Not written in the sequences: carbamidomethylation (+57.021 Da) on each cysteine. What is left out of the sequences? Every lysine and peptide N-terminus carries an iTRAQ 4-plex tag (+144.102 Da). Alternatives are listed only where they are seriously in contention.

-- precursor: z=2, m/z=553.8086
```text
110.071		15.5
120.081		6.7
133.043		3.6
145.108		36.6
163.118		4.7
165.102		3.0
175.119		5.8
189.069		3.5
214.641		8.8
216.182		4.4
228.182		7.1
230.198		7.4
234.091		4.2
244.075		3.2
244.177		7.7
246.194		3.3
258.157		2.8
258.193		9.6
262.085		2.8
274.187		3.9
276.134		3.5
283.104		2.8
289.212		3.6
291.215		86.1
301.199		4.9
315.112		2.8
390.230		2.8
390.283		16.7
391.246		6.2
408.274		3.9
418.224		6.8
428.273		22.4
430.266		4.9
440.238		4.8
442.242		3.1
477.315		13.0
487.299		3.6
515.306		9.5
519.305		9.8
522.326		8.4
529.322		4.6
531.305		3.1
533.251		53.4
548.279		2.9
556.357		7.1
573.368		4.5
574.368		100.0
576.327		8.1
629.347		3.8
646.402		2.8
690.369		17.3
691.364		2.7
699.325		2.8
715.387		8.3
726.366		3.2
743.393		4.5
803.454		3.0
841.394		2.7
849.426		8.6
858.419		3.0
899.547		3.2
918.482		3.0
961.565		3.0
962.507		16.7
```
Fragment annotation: 291.215 -> y1 | 390.283 -> y2 | 477.315 -> y3 | 574.368 -> y4 | 849.426 -> y6 | 258.193 -> b1 | 418.224 -> b2 | 533.251 -> b3 | 274.187 -> y1-NH3 | 556.357 -> y4-H2O | 699.325 -> b5-H2O | 230.198 -> a1 | 390.230 -> a2 | 133.043 -> imm C(cam) | 145.108 -> whole tag
Candidate peptides:
* LCDPSVK - 98%
Theoretical neutral mass: 1105.6045 Da | Share of listed intensity explained: 56% | Backbone bonds with an ion: 6 of 6 | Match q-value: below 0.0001

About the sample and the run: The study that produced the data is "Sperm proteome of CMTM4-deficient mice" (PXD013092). Derived from Mus musculus. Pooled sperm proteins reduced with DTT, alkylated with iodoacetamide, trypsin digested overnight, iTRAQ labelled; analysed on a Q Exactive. Recorded for this sample: material: sperm; itraq mix: Cmtm4 knockout and wild type. The enzyme used for digestion was trypsin. Instrument = Q Exactive.